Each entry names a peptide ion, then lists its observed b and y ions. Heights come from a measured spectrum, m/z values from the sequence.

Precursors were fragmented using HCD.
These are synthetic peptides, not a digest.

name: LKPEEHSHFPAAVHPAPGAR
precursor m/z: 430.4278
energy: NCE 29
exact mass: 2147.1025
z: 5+
m/z,int,annotation
175.119,1229,y1
200.619,1146,y4^2+
242.186,1328,b2
284.664,2822,y6^2+
303.178,670,y3
320.163,314,b8^3+
348.530,2241,y11^3+
353.193,967,y7^2+
397.552,251,y12^3+
400.230,10000,y4
425.216,856,b11^3+
438.246,932,y9^2+
473.764,1223,y10^2+
479.741,1940,b8^2+
522.291,4880,y11^2+
527.604,395,b14^3+
553.275,1076,b9^2+
568.320,6338,y6
595.825,717,y12^2+
603.964,800,y17^3+
672.838,1147,b12^2+
705.379,927,y7
722.373,1158,b13^2+
END

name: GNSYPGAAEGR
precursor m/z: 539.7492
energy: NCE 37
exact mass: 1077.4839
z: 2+
m/z,int,annotation
172.072,1581,b2
175.119,486,y1
232.140,1000,y2
259.104,1482,b3
329.169,1804,y7^2+
361.183,193,y3
432.220,486,y4
503.257,491,y5
560.279,1587,y6
657.331,10000,y7
820.395,458,y8
907.427,670,y9
END

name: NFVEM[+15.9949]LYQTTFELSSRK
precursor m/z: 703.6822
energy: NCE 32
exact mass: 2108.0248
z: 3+
m/z,int,annotation
147.113,1748,y1
262.119,8394,b2
361.187,6035,b3
390.246,1426,y3
433.740,538,y7^2+
477.278,4204,y4
484.264,360,y8^2+
490.230,534,b4
534.788,646,y9^2+
590.362,2759,y5
598.817,1255,y10^2+
680.349,3621,y11^2+
719.405,3943,y6
736.891,3127,y12^2+
810.409,3237,y13^2+
874.930,8242,y14^2+
924.464,10000,y15^2+
967.521,4739,y8
1068.568,4990,y9
1196.627,4065,y10
1359.690,1785,y11
END